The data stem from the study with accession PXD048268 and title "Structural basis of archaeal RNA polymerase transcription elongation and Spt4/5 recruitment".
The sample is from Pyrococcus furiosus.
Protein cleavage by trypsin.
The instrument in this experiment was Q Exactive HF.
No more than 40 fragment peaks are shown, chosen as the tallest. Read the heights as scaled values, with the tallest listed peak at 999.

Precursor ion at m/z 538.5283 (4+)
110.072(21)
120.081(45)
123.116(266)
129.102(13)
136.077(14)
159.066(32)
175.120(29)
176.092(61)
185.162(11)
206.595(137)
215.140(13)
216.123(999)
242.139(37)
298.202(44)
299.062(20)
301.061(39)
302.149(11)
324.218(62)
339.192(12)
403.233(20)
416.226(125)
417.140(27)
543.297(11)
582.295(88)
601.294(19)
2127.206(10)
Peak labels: 175.120 (y1 +R); 403.233 (y3 +LD); 543.297 (b5); 582.295 (b11++); 601.294 (y5-CH4SO); 110.072 (imm(H))
Ranking: {"IRGTDIESPHGIPLDM[Oxidation]LDR": "60%"}